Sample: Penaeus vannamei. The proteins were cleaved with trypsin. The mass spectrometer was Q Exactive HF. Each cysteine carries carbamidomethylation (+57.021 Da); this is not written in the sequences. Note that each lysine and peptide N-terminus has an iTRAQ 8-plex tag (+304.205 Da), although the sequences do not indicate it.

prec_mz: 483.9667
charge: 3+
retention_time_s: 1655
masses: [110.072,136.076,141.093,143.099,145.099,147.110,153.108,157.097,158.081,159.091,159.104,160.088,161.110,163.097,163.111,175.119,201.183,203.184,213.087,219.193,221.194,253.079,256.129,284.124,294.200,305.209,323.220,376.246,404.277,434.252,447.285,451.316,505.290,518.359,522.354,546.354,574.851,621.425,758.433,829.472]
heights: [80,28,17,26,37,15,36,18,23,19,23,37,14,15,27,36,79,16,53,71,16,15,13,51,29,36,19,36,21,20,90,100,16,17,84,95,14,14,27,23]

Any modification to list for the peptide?
No modifications to list.

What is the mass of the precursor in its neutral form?
In daltons, 1448.878, from (m/z − 1.00728) × 3.

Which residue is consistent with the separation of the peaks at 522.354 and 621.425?
The residue mass of valine (V) is 99.068, which matches the gap of 99.071.

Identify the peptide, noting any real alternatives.
1) AAVPDAVAK (very high, 99%)

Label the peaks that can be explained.
y1 at 451.316; y2 at 522.354; y3 at 621.425; b1 at 376.246; b2 at 447.285; b3 at 546.354; b5 at 758.433; b6 at 829.472; a3 at 518.359; int(PDA) at 284.124

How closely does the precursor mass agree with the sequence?
A theoretical m/z of 483.9677 puts the error at -2.0 ppm.